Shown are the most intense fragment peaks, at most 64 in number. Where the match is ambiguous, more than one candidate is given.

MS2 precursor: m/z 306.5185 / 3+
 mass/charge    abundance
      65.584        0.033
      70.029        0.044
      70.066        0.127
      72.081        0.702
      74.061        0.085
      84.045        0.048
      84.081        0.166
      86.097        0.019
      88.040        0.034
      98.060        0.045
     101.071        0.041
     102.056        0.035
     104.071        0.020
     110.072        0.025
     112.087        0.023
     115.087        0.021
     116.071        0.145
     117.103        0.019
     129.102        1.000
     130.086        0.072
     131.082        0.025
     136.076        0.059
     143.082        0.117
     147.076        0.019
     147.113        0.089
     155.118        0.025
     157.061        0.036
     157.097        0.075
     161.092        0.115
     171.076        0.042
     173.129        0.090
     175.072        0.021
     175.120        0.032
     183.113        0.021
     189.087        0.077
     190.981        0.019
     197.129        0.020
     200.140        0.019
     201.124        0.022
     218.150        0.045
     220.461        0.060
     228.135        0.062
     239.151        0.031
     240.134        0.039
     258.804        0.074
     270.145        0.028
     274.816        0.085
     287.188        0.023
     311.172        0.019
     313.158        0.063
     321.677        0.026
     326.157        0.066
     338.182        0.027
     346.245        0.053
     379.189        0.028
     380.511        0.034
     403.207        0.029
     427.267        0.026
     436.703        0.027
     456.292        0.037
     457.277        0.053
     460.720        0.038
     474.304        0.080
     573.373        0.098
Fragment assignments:
147.11	y1 +K
74.06	y1++
218.15	y2 +A
346.25	y3 +K
474.30	y4 +Q
573.37	y5 +V
287.19	y5++
157.10	b2 +GV
130.09	y1-NH3
200.14	y2-H2O
201.12	y2-NH3
456.29	y4-H2O
457.28	y4-NH3
129.10	a2
161.09	internal-ST-CO
171.08	internal-ST-H2O
189.09	internal-ST
228.14	internal-VQ
427.27	internal-VQKA
72.08	immonium V
84.05	immonium Q-NH3
84.08	immonium K-NH3
101.07	immonium Q
Peptide: GVSTVQKAK
How sure: near certain
Other contenders: none in contention
Mods: none
Monoisotopic mass: 916.5342 Da
Precursor error: -0.6 ppm
Explained intensity: 63%
Bonds covered: 6 of 8
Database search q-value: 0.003
From protein: G patch domain-containing protein 4 (GPATCH4, Q5T3I0)
Position in protein: 431-439
Measured neutral mass: 916.534 Da
Residues whose order the peaks leave open: G1-V2, S3-T4

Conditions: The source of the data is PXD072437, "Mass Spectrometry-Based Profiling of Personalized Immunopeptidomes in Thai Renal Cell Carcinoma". The sample was sourced from Homo sapiens. Sample conditions: material: kidney tumour tissue; clinical group: renal cell carcinoma; extract: HLA class I immunopeptides (W6/32 immunoprecipitation); fraction: 9. A protease was not used on the sample before the peptides were measured. Which instrument? Q Exactive HF.